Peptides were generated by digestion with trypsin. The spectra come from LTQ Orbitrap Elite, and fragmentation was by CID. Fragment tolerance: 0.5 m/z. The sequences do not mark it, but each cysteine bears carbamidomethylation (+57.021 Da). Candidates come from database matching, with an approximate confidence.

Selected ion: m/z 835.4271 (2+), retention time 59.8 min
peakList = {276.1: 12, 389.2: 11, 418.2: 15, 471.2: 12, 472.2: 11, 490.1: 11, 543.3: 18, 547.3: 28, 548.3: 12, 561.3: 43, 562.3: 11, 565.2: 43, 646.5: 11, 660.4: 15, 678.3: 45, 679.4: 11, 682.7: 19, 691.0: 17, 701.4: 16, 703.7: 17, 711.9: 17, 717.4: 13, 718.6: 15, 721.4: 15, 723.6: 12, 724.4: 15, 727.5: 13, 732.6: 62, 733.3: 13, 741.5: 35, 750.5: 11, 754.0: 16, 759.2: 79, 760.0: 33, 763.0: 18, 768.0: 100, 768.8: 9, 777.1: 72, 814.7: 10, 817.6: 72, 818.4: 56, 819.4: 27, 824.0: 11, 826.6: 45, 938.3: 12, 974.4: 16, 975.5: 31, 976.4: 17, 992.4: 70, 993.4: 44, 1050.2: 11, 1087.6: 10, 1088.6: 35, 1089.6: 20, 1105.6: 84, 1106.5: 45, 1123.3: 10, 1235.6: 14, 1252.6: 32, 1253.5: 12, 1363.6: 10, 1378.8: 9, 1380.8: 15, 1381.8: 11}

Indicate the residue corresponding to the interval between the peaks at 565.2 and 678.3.
The gap amounts to 113.1; the matching residue is leucine or isoleucine (L/I) at residue mass 113.1.

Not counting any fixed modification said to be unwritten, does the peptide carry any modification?
No, none to report.

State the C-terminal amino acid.
Valine, written V.

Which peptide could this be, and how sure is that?
QYTEKADGVIFQTAV (confidence 99%)

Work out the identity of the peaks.
y4 (418.2), y5-H2O (547.3), y5 (565.2), y6 (678.3), y6 M+1 (679.4), b12++ (691.0), b6 (721.4), b13++ (741.5), precursor-H2O++ (826.6), b9-H2O (974.4), b9 (992.4), b9 M+1 (993.4), b10-H2O (1087.6), b10 (1105.6), b10 M+1 (1106.5), b11-NH3 (1235.6), b11 (1252.6), b11 M+1 (1253.5), b12-NH3 (1363.6), y13 (1378.8), b12 (1380.8), b12 M+1 (1381.8)

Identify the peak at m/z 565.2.
That's y5 at m/z 565.2, in other words the last 5 residues (FQTAV), charge 1+.

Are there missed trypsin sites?
1 skipped, after K5.

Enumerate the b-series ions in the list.
b6, b9, b10, b11, b12 and b13.

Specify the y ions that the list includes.
y4, y5, y6 and y13.